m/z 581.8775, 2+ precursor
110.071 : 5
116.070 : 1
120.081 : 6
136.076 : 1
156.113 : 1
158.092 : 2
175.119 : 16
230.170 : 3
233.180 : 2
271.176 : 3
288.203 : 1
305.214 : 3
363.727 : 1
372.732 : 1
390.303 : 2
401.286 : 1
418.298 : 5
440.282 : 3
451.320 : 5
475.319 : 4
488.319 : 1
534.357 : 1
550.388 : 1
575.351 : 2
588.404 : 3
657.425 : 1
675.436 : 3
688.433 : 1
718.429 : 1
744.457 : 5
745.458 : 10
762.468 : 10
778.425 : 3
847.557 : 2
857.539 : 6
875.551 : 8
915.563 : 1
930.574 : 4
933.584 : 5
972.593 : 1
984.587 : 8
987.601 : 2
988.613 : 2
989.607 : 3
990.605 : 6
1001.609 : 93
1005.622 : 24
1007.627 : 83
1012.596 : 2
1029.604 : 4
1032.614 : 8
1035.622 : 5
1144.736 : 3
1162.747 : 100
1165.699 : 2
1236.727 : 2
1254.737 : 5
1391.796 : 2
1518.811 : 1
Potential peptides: {"[+304.2071]-LGISSLIR": 0.99}
Error: -0.1 ppm
Explained intensity: 39%
Bonds covered: 7 of 7
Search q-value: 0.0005
Measured neutral mass: 1161.740 Da
Order not shown by the fragments: none
Marked peaks:
110.071 : 5 <n/a>
116.070 : 1 <n/a>
120.081 : 6 <n/a>
136.076 : 1 <n/a>
156.113 : 1 <n/a>
158.092 : 2 <y1-NH3>
175.119 : 16 <y1>
230.170 : 3 <n/a>
233.180 : 2 <n/a>
271.176 : 3 <y2-NH3>
288.203 : 1 <y2>
305.214 : 3 <cleaved tag>
363.727 : 1 <n/a>
372.732 : 1 <n/a>
390.303 : 2 <a1>
401.286 : 1 <y3>
418.298 : 5 <b1>
440.282 : 3 <n/a>
451.320 : 5 <n/a>
475.319 : 4 <b2>
488.319 : 1 <y4>
534.357 : 1 <n/a>
550.388 : 1 <n/a>
575.351 : 2 <y5>
588.404 : 3 <b3>
657.425 : 1 <b4-H2O>
675.436 : 3 <b4>
688.433 : 1 <y6>
718.429 : 1 <n/a>
744.457 : 5 <b5-H2O>
745.458 : 10 <y7>
762.468 : 10 <b5>
778.425 : 3 <n/a>
847.557 : 2 <a6>
857.539 : 6 <b6-H2O>
875.551 : 8 <b6>
915.563 : 1 <n/a>
930.574 : 4 <n/a>
933.584 : 5 <n/a>
972.593 : 1 <n/a>
984.587 : 8 <n/a>
987.601 : 2 <n/a>
988.613 : 2 <n/a>
989.607 : 3 <n/a>
990.605 : 6 <n/a>
1001.609 : 93 <n/a>
1005.622 : 24 <n/a>
1007.627 : 83 <n/a>
1012.596 : 2 <n/a>
1029.604 : 4 <n/a>
1032.614 : 8 <n/a>
1035.622 : 5 <n/a>
1144.736 : 3 <n/a>
1162.747 : 100 <precursor>
1165.699 : 2 <n/a>
1236.727 : 2 <n/a>
1254.737 : 5 <n/a>
1391.796 : 2 <n/a>
1518.811 : 1 <n/a>

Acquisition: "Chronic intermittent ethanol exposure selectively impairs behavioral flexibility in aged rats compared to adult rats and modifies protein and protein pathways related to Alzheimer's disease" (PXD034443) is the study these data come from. The sample under study is from Rattus norvegicus. Sample conditions: material: hippocampus; time: young adult (8 weeks old at start); tmt mix: ethanol gavage and water gavage rats; fraction: 19. Enzymatic digestion was performed using trypsin. Which instrument? Q Exactive HF.